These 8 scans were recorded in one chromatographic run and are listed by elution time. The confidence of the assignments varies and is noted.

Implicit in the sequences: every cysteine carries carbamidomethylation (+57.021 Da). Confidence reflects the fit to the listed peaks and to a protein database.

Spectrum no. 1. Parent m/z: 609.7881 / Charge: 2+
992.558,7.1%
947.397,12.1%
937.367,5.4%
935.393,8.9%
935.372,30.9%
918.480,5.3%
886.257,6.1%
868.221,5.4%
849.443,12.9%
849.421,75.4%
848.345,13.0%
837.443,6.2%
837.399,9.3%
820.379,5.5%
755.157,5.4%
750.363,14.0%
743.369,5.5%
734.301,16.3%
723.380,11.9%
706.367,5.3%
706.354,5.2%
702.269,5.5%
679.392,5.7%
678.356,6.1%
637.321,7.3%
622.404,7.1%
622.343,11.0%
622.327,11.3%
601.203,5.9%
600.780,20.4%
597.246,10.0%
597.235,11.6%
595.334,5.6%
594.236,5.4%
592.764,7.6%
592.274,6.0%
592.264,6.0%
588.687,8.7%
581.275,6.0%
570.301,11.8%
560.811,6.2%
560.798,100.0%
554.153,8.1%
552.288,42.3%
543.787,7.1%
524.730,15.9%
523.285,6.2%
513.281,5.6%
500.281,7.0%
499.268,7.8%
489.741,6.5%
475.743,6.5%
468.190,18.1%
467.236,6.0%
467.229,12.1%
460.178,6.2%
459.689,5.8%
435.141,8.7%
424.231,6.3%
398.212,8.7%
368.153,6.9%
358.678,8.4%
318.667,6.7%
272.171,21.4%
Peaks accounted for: [(560.798, "parent-H3PO4++"), (849.421, "b9-H3PO4"), (935.372, "y8"), (272.171, "y2"), (600.780, "parent-H2O++"), (468.190, "y8++"), (734.301, "y6"), (524.730, "y9++"), (750.363, "y7-H3PO4"), (848.345, "y7"), (947.397, "b9"), (723.380, "b7"), (597.235, "y5"), (622.327, "b6"), (837.399, "y8-H3PO4"), (398.212, "y4-H3PO4"), (499.268, "y5-H3PO4"), (318.667, "y6-H3PO4++"), (475.743, "y9-H3PO4++"), (581.275, "y10++"), (706.354, "b7-NH3")]
Proposed sequence: GLLSNHTGS[Phospho]PR
P(correct): 99%

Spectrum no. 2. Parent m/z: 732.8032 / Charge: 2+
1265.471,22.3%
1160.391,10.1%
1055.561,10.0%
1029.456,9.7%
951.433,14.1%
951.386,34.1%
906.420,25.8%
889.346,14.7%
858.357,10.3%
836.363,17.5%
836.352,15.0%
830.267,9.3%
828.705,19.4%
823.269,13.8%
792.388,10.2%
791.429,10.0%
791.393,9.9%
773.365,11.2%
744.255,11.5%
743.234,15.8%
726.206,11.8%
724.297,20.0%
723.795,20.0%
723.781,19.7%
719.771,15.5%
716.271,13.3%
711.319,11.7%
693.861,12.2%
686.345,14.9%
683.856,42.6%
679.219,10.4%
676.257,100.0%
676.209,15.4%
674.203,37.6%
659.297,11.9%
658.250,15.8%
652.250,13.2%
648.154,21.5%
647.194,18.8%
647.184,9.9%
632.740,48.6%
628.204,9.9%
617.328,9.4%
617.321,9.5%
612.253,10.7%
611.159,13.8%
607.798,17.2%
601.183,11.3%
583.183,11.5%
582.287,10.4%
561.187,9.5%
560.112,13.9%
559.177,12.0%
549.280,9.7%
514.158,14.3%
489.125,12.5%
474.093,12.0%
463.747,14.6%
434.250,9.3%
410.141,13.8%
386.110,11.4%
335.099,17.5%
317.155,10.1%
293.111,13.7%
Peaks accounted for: [(676.257, "y11++"), (632.740, "y10++"), (674.203, "b5"), (906.420, "y8"), (723.795, "parent-H2O++"), (724.297, "parent-NH3++"), (743.234, "b6-H2O"), (686.345, "y6-H2O"), (474.093, "DY[Phospho]D internal"), (559.177, "b4"), (773.365, "y7-H2O"), (791.393, "y7"), (617.328, "y5"), (830.267, "b7-H2O")]
Proposed sequence: LSDY[Phospho]DSSEEAIR
P(correct): 90%

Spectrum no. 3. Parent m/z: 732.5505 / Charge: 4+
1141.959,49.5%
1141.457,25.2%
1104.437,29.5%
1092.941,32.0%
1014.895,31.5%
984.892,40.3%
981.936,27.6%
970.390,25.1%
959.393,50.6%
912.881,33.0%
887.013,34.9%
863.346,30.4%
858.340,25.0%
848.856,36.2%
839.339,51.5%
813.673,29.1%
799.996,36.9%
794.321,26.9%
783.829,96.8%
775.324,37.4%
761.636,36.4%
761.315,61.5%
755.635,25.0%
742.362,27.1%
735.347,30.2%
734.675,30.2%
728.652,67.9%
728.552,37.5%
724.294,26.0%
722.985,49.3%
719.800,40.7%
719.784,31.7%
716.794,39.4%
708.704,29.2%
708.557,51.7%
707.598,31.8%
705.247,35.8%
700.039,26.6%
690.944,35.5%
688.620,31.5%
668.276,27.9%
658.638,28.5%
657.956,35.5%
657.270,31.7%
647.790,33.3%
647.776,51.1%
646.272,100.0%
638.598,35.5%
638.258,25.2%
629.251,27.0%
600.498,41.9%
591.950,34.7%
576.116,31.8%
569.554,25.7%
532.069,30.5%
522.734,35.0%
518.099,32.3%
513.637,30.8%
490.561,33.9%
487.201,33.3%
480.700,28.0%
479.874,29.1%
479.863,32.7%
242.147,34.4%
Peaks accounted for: [(646.272, "b6"), (783.829, "y13++"), (761.315, "y20+++"), (839.339, "y7-H3PO4"), (959.393, "b9"), (1141.959, "y20++ isotope"), (984.892, "y17++"), (775.324, "y13-NH3++"), (242.147, "b2"), (912.881, "y15++"), (1092.941, "y19++"), (479.874, "y12+++"), (629.251, "b6-NH3"), (1141.457, "y20++"), (858.340, "b8")]
Proposed sequence: LQDSSDPDTGSEEEGSSRLS[Phospho]PPHS[Phospho]PR
P(correct): 50%
Competing matches: LQDSSDPDTGSEEEGS[Phospho]SRLSPPHS[Phospho]PR (15%); LQDSSDPDTGSEEEGSS[Phospho]RLSPPHS[Phospho]PR (10%); LQDSSDPDTGSEEEGS[Phospho]SRLS[Phospho]PPHSPR (5%); anything else (20%)
These differ only in where the modification sits.

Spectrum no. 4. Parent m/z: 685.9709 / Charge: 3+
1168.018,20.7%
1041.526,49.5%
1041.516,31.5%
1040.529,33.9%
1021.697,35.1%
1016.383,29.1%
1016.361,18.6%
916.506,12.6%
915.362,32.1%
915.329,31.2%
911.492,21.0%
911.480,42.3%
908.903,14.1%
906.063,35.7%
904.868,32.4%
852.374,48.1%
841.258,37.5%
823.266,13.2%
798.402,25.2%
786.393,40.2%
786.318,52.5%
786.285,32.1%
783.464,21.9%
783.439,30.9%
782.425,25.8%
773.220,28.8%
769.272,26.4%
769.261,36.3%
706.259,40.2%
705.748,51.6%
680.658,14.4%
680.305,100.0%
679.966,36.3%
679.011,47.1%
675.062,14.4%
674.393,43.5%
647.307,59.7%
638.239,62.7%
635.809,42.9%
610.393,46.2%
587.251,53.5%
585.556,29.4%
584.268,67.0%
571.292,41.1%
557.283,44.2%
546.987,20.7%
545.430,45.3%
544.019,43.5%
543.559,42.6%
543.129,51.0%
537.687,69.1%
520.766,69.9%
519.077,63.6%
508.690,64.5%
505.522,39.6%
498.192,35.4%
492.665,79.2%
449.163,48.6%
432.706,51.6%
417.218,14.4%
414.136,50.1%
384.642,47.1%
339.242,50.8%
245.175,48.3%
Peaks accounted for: [(680.305, "parent-NH3+++"), (520.766, "b10++"), (508.690, "y8++"), (543.129, "CQSS[Phospho] internal"), (339.242, "b3"), (449.163, "y7-H2O++"), (384.642, "y6-H2O++"), (610.393, "b6"), (635.809, "b12++"), (911.480, "b9"), (571.292, "b11++"), (679.966, "parent-H2O+++"), (769.261, "y6-NH3"), (498.192, "y4"), (1040.529, "b10"), (786.285, "y6"), (915.329, "y7"), (1016.383, "y8")]
Proposed sequence: KPLSLAGDEETECQSS[Phospho]PK
P(correct): 70%
Competing matches: KPLSLAGDEETECQS[Phospho]SPK (20%)
These differ only in where the modification sits.

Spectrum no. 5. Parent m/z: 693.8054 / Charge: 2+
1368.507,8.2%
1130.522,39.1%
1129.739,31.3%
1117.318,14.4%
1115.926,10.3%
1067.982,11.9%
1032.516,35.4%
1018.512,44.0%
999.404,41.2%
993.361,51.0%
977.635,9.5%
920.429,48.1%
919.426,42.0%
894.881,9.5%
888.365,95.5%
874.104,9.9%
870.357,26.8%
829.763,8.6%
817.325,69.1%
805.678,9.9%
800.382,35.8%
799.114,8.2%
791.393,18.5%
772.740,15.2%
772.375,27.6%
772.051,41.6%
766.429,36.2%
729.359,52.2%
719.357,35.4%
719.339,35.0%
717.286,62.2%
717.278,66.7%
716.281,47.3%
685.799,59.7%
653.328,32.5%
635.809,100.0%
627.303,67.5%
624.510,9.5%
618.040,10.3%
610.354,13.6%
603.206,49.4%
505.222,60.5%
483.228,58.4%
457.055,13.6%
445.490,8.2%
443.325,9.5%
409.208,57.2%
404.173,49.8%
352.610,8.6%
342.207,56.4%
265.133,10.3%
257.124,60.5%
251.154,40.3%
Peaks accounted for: [(888.365, "y7"), (817.325, "y6"), (257.124, "b3"), (505.222, "y4-H3PO4"), (404.173, "y3-H3PO4"), (920.429, "y8-H3PO4 isotope"), (716.281, "y5"), (919.426, "y8-H3PO4"), (999.404, "y8-H2O"), (719.357, "y6-H3PO4"), (1032.516, "y9-H3PO4"), (653.328, "b7-H2O"), (870.357, "y7-H2O")]
Proposed sequence: AGQLEATLTS[Phospho]CR
P(correct): 95%

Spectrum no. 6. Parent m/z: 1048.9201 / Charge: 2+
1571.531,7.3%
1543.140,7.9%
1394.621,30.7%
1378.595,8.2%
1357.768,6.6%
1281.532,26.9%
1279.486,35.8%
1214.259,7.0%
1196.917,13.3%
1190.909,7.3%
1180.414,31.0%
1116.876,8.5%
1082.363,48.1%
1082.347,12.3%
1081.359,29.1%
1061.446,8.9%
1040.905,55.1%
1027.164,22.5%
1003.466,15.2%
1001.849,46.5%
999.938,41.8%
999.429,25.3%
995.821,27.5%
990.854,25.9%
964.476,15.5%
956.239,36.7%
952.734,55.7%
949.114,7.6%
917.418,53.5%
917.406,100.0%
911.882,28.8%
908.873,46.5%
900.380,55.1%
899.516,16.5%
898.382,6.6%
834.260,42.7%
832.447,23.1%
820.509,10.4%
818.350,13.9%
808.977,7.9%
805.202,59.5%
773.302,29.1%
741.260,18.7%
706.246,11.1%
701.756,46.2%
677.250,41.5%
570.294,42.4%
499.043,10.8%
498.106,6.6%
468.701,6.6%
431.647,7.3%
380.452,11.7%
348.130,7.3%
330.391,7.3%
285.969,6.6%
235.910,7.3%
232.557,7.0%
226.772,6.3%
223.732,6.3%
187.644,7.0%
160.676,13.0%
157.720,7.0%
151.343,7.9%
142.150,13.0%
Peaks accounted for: [(917.406, "b8"), (900.380, "b8-NH3"), (999.938, "parent-H3PO4++"), (1279.486, "y10"), (1180.414, "y9"), (1081.359, "y8"), (999.429, "b9-NH3"), (818.350, "b7")]
Proposed sequence: TDMDNQIVVSDY[Phospho]AQM[Oxidation]DR
P(correct): 60%
Competing matches: anything else (40%)

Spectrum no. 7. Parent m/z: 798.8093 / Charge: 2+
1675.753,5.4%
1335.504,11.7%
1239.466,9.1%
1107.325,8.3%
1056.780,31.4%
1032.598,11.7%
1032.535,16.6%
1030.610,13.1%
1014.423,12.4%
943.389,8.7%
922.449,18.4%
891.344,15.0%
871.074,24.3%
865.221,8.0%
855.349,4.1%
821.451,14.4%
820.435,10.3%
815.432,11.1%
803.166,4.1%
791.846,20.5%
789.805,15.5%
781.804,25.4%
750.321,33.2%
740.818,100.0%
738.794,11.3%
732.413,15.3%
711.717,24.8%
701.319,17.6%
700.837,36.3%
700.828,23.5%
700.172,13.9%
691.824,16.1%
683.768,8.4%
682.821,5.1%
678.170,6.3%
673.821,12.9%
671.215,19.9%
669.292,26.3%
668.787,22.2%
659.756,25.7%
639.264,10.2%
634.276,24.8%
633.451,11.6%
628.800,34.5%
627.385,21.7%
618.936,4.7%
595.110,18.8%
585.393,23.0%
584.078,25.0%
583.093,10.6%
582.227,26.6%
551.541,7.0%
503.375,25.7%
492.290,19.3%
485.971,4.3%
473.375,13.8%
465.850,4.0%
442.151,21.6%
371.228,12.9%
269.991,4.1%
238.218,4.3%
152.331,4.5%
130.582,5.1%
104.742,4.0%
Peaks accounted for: [(634.276, "y11-H3PO4++"), (789.805, "parent-H2O++"), (732.413, "y6"), (371.228, "y3-H2O"), (1239.466, "b12-H3PO4"), (1107.325, "b10")]
Proposed sequence: SGSS[Phospho]S[Phospho]PDSEITELK
P(correct): 50%
Competing matches: SGSSS[Phospho]PDS[Phospho]EITELK (15%); S[Phospho]GSSS[Phospho]PDSEITELK (10%); anything else (25%)
These differ only in where the modification sits.

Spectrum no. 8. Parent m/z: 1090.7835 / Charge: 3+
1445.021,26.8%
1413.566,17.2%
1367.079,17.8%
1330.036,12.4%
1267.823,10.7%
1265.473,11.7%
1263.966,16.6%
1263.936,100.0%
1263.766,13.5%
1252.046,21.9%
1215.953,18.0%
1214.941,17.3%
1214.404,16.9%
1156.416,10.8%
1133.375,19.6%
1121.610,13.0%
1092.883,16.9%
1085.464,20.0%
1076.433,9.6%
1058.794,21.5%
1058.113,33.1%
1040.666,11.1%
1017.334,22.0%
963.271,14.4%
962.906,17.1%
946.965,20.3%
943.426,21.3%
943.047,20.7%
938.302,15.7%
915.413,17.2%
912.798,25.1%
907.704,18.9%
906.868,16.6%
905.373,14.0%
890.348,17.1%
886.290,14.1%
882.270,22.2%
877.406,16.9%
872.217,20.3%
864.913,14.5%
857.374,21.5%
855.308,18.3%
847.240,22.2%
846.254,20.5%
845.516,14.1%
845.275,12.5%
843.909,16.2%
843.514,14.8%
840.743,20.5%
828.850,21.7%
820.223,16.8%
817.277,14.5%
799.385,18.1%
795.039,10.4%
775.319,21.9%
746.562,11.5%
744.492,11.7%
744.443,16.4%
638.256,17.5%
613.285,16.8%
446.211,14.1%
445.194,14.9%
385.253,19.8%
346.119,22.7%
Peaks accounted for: [(1263.936, "b22++"), (1058.113, "parent-H3PO4+++"), (346.119, "b3"), (385.253, "y3"), (1214.941, "b22-H3PO4++"), (1413.566, "y24++"), (1092.883, "b20++"), (1214.404, "b21++"), (613.285, "b6"), (1263.966, "y20-NH3++"), (744.443, "y6"), (445.194, "b4"), (843.514, "y7")]
Proposed sequence: TDEVPAGGS[Phospho]RSEAEDEDDEDY[Phospho]VPYVPLR
P(correct): 35%
Competing matches: TDEVPAGGSRS[Phospho]EAEDEDDEDY[Phospho]VPYVPLR (35%); TDEVPAGGS[Phospho]RS[Phospho]EAEDEDDEDYVPYVPLR (20%)
These differ only in where the modification sits.

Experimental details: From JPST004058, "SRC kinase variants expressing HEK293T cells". Sample species: Homo sapiens. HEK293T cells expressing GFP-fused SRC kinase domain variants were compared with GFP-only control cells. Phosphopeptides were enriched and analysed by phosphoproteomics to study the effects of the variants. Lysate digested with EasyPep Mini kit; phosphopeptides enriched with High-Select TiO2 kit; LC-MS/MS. Sample details: strain: HEK293T; material: cell lysate; extract: TiO2 phosphopeptide enrichment. The digest was prepared with trypsin.